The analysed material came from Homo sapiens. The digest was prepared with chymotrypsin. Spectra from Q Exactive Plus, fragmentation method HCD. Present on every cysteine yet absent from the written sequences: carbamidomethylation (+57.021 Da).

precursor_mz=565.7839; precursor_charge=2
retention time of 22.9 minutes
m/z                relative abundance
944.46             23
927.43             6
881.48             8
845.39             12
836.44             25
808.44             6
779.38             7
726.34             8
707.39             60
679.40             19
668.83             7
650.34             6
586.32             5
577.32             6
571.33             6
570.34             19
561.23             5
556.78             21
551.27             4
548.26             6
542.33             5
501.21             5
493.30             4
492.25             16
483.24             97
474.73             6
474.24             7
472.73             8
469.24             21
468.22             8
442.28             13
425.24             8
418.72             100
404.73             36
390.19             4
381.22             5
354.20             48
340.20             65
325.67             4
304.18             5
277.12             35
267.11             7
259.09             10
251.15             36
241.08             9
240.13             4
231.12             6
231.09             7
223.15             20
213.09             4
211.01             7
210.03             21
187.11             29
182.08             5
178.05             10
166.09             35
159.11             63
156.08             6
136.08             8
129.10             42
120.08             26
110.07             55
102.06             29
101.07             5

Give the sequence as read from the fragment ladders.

Given a precursor m/z of 565.7839 and a charge of 2+, the neutral mass equals 1129.553 Da.

y series | from C-terminus | start H2O + H+ (19.018):
y1 166.09: +147.07 = F
y(n) 561.23: +395.14 = an unread stretch
y(n) 845.39: +284.16 = tentatively Q + R, order unknown
y(n) 944.46: +99.07 = V
MH+ - last y ion: 186.10 = tentatively S + V, order unknown

The b-ion series, read from the N-terminus, with a start of 1.007 (one proton):
b2 187.11: +186.10 = tentatively S + V, order unknown
b4 442.28: +255.17 = tentatively R + V, order unknown
b5 570.34: +128.06 = Q
b6 707.39: +137.05 = H
b7 836.44: +129.05 = E
Interval from the last b ion to the full peptide (MH+ less H2O): 276.11 = tentatively E + F, order unknown

b 442.28 plus y 845.39 differs from the neutral mass plus two protons by 156.10 = R
b 836.44 plus y 166.09 differs from the neutral mass plus two protons by 129.04 = E

Partial sequence: [186.10 Da]VRQHEEF.

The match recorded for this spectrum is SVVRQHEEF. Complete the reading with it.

The gap of 186.10 is SV, calculated 186.100.
The whole peptide comes to 1129.552 Da, against 1129.553 measured.

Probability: 99%
Ions assigned:
101.07,imm. Q
102.06,imm. E
110.07,imm. H
120.08,imm. F
159.11,a2+
166.09,y1+
187.11,b2+
241.08,int. EE-H2O
259.09,int. EE
267.11,int. HE
277.12,y2-H2O+
354.20,b6++
418.72,b7++
442.28,b4+
472.73,y7++
474.24,b8-H2O++
474.73,b8-NH3++
483.24,b8++
556.78,precursor-H2O++
561.23,y4+
570.34,b5+
679.40,a6+
707.39,b6+
808.44,a7+
836.44,b7+
845.39,y6+
927.43,y7-NH3+
944.46,y7+